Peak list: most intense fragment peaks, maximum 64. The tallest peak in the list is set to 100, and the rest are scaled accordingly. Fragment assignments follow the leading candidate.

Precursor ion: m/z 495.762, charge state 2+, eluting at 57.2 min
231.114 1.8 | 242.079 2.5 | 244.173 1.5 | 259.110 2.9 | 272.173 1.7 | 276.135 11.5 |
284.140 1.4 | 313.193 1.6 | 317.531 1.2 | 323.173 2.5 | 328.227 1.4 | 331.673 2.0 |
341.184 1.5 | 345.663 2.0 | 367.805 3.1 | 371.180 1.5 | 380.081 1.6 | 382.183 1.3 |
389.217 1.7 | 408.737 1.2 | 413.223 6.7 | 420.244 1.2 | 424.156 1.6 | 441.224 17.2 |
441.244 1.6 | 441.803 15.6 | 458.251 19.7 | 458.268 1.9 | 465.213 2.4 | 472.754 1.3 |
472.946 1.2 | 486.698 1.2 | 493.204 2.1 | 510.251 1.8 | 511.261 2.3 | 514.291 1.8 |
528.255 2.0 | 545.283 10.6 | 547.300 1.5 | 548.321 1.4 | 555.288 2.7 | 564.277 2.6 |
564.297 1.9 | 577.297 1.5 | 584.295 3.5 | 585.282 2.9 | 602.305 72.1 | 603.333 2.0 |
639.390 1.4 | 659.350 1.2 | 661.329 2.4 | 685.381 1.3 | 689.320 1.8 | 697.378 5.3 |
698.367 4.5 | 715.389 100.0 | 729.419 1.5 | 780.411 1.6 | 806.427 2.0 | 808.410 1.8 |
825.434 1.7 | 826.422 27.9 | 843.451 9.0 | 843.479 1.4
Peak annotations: b2-NH3 259.110; b2 276.135; PW internal 284.140; b3 389.217; y7-H2O++ 413.223; y3-NH3 441.224; y3 458.251; y4-NH3 528.255; y4 545.283; y5-H2O 584.295; y5-NH3 585.282; y5 602.305; y6-H2O 697.378; y6-NH3 698.367; y6 715.389; y7-H2O 825.434; y7-NH3 826.422; y7 843.451
ID: FQLGSPWR
Posterior probability: 80%
Also possible: FQIGSPWR - 15%

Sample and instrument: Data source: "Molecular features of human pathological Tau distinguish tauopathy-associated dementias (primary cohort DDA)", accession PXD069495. Sample from Homo sapiens. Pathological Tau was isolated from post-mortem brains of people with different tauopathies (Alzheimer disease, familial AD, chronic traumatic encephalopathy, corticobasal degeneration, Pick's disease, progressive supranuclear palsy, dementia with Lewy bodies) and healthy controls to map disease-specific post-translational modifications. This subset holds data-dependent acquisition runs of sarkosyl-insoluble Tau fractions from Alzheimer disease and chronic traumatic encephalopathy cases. Proteins were digested with trypsin. Instrument = timsTOF Pro.